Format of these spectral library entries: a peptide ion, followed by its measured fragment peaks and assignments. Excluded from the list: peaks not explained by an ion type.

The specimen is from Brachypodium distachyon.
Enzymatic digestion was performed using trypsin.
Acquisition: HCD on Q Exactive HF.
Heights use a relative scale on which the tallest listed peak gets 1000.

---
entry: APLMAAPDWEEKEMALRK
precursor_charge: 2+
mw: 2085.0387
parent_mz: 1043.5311
mzs: [129.102, 141.102, 169.098, 211.144, 274.123, 282.181, 342.183, 385.224, 413.221, 456.262, 484.259, 527.299, 555.298, 618.375, 747.416, 875.509, 1319.665, 1434.713, 1531.767, 1602.764]
intensities: [100, 173, 318, 188, 102, 441, 278, 127, 480, 223, 618, 264, 495, 95, 102, 104, 162, 83, 1000, 254]
ann: ["y1-H2O", "a2", "b2", "internal PL", "internal MAA", "b3", "internal PLM", "a4", "b4", "a5", "b5", "a6", "b6", "y5", "y6", "y7", "y10", "y11", "y12", "y13"]
Estimated probability: 99%

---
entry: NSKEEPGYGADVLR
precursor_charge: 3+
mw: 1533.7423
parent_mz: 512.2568
mzs: [136.076, 158.091, 175.119, 271.176, 288.202, 387.272, 502.300, 573.338, 588.259, 630.357, 742.337, 793.419, 850.437]
intensities: [1000, 77, 496, 58, 106, 178, 252, 124, 109, 662, 130, 80, 61]
ann: ["immonium Y", "y1-NH3", "y1", "y2-NH3", "y2", "y3", "y4", "y5", "b5", "y6", "b7", "y7", "y8"]
Estimated probability: 99%

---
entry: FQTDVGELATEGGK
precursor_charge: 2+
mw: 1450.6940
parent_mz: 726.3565
mzs: [120.081, 129.102, 130.086, 147.113, 186.124, 204.134, 217.082, 244.092, 259.108, 261.156, 276.135, 345.139, 360.155, 372.187, 377.181, 390.198, 491.245, 562.283, 675.368, 804.405, 861.432, 960.496, 1075.527, 1158.566, 1176.576]
intensities: [1000, 247, 33, 107, 34, 55, 27, 37, 188, 128, 411, 33, 32, 37, 49, 85, 165, 138, 126, 43, 362, 119, 106, 36, 294]
ann: ["immonium F", "y1-H2O", "y1-NH3", "y1", "y2-H2O", "y2", "internal TD", "internal EGG", "b2-NH3", "y3", "b2", "internal QTD", "b3-NH3", "y4-H2O", "b3", "y4", "y5", "y6", "y7", "y8", "y9", "y10", "y11", "y12-H2O", "y12"]
Estimated probability: 99%

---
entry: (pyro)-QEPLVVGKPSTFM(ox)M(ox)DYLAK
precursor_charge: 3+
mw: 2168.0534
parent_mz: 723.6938
mzs: [120.081, 129.102, 130.086, 136.076, 147.113, 200.139, 201.123, 218.150, 285.192, 310.212, 331.233, 338.134, 409.279, 423.224, 451.218, 494.298, 522.293, 550.286, 636.305, 668.302, 728.857, 732.346, 756.360, 760.859, 810.395, 827.927, 839.392, 859.928, 903.391, 1271.599, 1335.599]
intensities: [194, 1000, 137, 145, 263, 46, 45, 184, 108, 170, 72, 873, 37, 346, 508, 99, 97, 267, 103, 169, 36, 45, 41, 107, 141, 57, 44, 85, 42, 247, 236]
ann: ["immonium F", "y1-H2O", "y1-NH3", "immonium Y", "y1", "y2-H2O", "y2-NH3", "y2", "internal VGK", "internal PLV", "y3", "b3", "internal PLVV", "a4", "b4", "y4", "a5", "b5", "y11-CH4SO^2", "y11^2", "y13-CH4SO^2", "y12^2", "y6", "y13^2", "y14^2", "y15-CH4SO^2", "y7-CH4SO", "y15^2", "y7", "y11-CH4SO", "y11"]
Estimated probability: 99%

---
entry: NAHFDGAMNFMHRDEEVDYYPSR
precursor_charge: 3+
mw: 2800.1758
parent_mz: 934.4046
mzs: [110.072, 158.093, 175.119, 209.103, 257.141, 285.135, 305.136, 306.121, 323.146, 342.178, 359.202, 400.163, 453.194, 470.220, 585.246, 685.326, 714.827, 872.709, 899.431, 928.738, 1044.952, 1108.983, 1157.512, 1166.496, 1240.027, 1308.551]
intensities: [1000, 167, 324, 94, 154, 271, 523, 98, 890, 78, 120, 76, 68, 119, 138, 626, 62, 288, 68, 148, 68, 270, 84, 409, 583, 61]
ann: ["immonium H", "a2", "y1", "internal AH", "internal HF-CO", "internal HF", "b3-H2O", "b3-NH3", "b3", "y3-NH3", "y3", "internal HFD", "b4-NH3", "b4", "b5", "y5", "y11^2", "y21^3", "y7", "prec-NH3^3", "y16^2", "y18^2", "y9", "y19^2", "y20^2", "y21^2"]
Estimated probability: 99%